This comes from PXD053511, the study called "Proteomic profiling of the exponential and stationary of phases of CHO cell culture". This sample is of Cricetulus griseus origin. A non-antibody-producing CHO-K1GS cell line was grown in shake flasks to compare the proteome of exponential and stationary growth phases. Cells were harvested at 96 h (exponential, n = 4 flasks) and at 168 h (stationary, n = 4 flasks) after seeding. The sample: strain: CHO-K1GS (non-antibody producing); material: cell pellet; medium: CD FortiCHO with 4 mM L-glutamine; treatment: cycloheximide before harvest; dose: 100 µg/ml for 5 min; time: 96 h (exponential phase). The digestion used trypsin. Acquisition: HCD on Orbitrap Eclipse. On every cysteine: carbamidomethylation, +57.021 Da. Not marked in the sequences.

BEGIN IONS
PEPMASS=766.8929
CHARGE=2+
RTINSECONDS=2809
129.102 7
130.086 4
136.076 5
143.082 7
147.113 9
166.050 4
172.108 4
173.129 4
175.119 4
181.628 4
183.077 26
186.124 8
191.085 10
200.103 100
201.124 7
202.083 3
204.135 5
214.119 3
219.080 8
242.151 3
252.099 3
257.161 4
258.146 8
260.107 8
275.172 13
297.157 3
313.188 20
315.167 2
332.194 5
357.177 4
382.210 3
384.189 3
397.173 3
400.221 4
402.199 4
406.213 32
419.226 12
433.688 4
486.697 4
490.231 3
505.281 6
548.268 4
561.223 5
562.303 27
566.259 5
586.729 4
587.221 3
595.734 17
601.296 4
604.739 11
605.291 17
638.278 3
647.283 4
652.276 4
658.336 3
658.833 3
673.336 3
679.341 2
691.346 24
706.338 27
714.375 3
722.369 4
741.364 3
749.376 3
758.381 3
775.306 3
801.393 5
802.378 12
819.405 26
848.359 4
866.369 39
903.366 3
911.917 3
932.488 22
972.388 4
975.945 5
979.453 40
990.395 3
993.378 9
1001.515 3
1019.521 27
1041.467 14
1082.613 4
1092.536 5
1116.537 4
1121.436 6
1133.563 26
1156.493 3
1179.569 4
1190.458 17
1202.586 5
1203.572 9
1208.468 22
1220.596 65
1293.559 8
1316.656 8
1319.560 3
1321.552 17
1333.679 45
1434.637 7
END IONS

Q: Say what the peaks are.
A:
147.113  y1
275.172  y2
406.213  y3
505.281  y4
562.303  y5
691.346  y6
819.405  y7
932.488  y8
1019.521  y9
1133.563  y10
1220.596  y11
1333.679  y12
200.103  b2
313.188  b3
400.221  b4
601.296  b6
714.375  b7
129.102  y1-H2O
130.086  y1-NH3
257.161  y2-H2O
258.146  y2-NH3
673.336  y6-H2O
801.393  y7-H2O
802.378  y7-NH3
1001.515  y9-H2O
1116.537  y10-NH3
1202.586  y11-H2O
1203.572  y11-NH3
1316.656  y12-NH3
658.336  y12-H2O 2+
658.833  y12-NH3 2+
722.369  y13-H2O 2+
183.077  b2-NH3
382.210  b4-H2O
172.108  a2
758.381  parent-NH3 2+
173.129  internal LS-CO
201.124  internal LS
202.083  internal SN
242.151  internal QL
260.107  internal MQ
297.157  internal LSN-H2O
315.167  internal LSN
402.199  internal LSNS

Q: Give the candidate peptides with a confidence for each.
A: AQLSNSLQEGVMQK (confidence 99%)

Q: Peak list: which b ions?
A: b2, b3, b4, b6 and b7.